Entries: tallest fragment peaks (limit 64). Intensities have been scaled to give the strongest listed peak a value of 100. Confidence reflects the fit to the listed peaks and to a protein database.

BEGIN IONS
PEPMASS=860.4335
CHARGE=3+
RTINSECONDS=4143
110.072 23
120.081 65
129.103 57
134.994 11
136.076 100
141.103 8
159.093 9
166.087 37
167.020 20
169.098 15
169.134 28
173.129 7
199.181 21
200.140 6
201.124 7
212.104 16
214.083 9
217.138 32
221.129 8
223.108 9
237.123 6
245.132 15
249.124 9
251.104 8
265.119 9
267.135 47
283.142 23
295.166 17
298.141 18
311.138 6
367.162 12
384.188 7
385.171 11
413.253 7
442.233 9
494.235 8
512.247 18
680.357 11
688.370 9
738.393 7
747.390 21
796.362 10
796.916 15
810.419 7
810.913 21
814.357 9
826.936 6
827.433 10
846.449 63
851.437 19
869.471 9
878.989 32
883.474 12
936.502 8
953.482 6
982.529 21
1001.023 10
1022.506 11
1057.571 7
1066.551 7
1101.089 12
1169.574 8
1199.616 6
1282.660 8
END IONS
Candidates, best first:
1. LMEGSYNKVFLAKGNIPAESYTF (confidence 0.90)
Modified residues: none | Molecular formula: C119H179N27O35S | Theoretical neutral mass: 2578.2778 Da | Precursor error: +0.4 ppm | Backbone bonds with an ion: 8 of 22 | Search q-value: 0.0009 | Measured neutral mass: 2578.279 Da
Fragment assignments: 120.08: imm(F); 136.08: imm(Y); 166.09: y1; 217.14: a2; 245.13: b2; 249.12: y2-H2O; 267.14: y2; 298.14: internal PAE; 385.17: internal PAES; 413.25: internal KGNI; 796.36: y7-H2O; 814.36: y7; 826.94: b15^2; 827.43: b15^2 13C; 883.47: b16^2; 1022.51: b9; 1066.55: b20-H2O^2; 1169.57: b10; 1282.66: b11

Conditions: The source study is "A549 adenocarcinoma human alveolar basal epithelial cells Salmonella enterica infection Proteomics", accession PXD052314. Organisms in this study: Escherichia coli and Homo sapiens. Sample details: strain: A549; material: cells. Prep note: protease digestion skipped. MS instrument: Orbitrap Exploris 480 | fragmentation: HCD.